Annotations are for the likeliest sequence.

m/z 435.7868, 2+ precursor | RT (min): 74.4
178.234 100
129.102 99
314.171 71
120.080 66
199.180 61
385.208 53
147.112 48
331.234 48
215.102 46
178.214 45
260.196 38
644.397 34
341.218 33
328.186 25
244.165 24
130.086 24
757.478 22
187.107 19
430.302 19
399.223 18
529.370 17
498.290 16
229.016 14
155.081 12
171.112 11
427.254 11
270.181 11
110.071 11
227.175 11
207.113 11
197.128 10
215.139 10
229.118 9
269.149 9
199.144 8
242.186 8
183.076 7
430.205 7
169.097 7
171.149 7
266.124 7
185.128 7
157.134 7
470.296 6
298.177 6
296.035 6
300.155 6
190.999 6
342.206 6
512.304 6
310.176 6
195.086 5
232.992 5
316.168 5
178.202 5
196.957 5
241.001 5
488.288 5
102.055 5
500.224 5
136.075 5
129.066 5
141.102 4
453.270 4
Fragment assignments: {"y1-H2O": 129.10, "y1-NH3": 130.09, "y1": 147.11, "a2": 199.18, "b2": 227.18, "y2-H2O": 242.19, "y2": 260.20, "VVA internal": 270.18, "DVV internal": 314.17, "LDV internal": 328.19, "y3": 331.23, "b3": 342.21, "DVVA internal": 385.21, "LDVV internal": 427.25, "y4": 430.30, "y5": 529.37, "y6": 644.40, "y7": 757.48}
Possible identities:
1. LLDVVAIK (30%)
2. ILDVVALK (30%)
3. LLDVVALK (30%)
Mass alone cannot separate the I and L versions.
Measured neutral mass: 869.559 Da

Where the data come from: Source species: Arabidopsis thaliana. Conditions of this sample: strain: Col-0; method: IP-MS, 140 min gradient, Orbitrap. Proteolysis was carried out with trypsin. Peptides were fragmented with HCD.